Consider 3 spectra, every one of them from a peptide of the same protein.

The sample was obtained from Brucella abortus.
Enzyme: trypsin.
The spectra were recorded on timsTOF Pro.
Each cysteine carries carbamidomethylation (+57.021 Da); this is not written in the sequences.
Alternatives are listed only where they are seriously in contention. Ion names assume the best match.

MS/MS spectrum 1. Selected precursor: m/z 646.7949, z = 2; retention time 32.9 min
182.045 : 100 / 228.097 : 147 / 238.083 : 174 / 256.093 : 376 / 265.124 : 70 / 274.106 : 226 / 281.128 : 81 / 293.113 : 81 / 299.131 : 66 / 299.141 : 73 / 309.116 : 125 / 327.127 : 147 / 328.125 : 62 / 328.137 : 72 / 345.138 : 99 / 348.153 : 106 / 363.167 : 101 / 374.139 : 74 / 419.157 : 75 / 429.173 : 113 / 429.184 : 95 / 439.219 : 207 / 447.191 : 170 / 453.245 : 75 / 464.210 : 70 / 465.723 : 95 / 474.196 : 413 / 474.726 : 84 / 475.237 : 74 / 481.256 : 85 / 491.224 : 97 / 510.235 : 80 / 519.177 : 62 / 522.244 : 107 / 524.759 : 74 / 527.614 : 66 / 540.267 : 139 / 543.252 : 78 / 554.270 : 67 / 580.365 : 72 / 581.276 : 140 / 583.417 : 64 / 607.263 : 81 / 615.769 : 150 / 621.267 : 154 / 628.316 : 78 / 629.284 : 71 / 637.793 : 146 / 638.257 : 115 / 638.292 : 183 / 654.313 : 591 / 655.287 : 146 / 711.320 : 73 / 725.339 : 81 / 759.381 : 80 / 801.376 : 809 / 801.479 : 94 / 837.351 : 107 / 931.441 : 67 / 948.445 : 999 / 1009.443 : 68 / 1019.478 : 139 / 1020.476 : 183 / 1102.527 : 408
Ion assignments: 256.093 is b3-H2O; 274.106 is b3; 293.113 is int YE; 327.127 is b4-H2O; 345.138 is b4; 363.167 is int FNT; 439.219 is y3; 465.723 is y7-H2O++; 474.196 is b5-H2O; 474.726 is y7++; 510.235 is int FFNT; 540.267 is y4; 621.267 is b6-H2O; 637.793 is precursor-H2O++; 638.292 is precursor-NH3++; 654.313 is y5; 801.376 is y6; 837.351 is b8-NH3; 948.445 is y7; 1019.478 is y8; 1102.527 is y9-H2O
Sequence: DGTAFFNTYEK (confident, 99%)

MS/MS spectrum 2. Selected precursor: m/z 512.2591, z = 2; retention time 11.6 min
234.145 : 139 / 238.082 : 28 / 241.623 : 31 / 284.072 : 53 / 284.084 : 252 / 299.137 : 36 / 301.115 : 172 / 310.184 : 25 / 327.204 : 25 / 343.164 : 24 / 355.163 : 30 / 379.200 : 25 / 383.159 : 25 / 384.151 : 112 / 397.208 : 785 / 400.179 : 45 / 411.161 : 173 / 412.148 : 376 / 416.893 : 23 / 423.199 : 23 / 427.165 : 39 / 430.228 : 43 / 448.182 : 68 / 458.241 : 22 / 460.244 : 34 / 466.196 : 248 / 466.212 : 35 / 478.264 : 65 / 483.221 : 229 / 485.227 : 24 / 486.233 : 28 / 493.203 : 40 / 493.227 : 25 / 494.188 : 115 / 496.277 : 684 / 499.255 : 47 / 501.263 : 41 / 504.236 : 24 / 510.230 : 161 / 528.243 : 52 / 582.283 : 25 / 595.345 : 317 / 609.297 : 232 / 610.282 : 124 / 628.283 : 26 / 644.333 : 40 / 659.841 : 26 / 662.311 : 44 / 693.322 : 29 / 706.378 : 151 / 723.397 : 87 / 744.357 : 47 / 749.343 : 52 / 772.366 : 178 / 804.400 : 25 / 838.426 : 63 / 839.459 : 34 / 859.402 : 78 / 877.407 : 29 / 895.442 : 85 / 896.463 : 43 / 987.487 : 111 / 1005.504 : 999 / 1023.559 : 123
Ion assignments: 234.145 is y2; 284.084 is b3-NH3; 301.115 is b3; 327.204 is int QVV; 343.164 is int DQV; 379.200 is y3-H2O; 397.208 is y3; 400.179 is int GDQV; 411.161 is b4-H2O; 412.148 is b4-NH3; 478.264 is y4-H2O; 496.277 is y4; 510.230 is b5-H2O; 528.243 is b5; 595.345 is y5; 609.297 is b6-H2O; 610.282 is b6-NH3; 706.378 is y6-NH3; 723.397 is y6; 772.366 is b7-H2O; 838.426 is y7; 859.402 is b8-H2O; 877.407 is b8; 895.442 is y8
Sequence: QGDQVVYSK (confident, 99%)

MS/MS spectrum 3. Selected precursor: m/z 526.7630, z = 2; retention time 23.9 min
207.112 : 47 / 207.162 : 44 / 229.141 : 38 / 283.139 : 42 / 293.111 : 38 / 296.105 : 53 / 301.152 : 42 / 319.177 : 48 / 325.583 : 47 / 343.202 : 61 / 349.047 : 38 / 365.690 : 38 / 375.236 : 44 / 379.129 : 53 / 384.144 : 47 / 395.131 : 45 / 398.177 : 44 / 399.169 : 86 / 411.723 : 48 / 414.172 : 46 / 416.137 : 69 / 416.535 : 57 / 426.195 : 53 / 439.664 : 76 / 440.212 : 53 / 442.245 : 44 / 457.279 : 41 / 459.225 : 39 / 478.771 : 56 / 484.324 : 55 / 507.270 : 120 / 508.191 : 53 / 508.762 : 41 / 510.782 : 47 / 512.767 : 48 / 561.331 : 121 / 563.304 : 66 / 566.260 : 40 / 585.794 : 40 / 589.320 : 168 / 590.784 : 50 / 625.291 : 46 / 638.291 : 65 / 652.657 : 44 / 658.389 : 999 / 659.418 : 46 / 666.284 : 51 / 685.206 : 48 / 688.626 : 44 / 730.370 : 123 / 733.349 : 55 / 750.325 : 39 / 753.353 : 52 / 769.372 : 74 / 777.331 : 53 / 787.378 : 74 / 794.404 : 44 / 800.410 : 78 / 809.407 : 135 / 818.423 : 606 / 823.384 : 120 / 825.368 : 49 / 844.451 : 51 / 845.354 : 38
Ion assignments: 207.112 is a2; 229.141 is y4-NH3++; 375.236 is y3; 395.131 is b3; 457.279 is y4-NH3; 561.331 is y5; 658.389 is y6; 800.410 is y7-H2O; 818.423 is y7
Sequence: AYCPSVSLR (probable, 95%)

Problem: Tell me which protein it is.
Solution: Lipoprotein, hypothetical (BruAb1_0508, Q57EN5).

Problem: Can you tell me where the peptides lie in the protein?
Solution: AYCPSVSLR (57-65), DGTAFFNTYEK (66-76), QGDQVVYSK (136-144).

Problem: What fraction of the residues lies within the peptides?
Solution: covered=29; length=192 residues; coverage=15%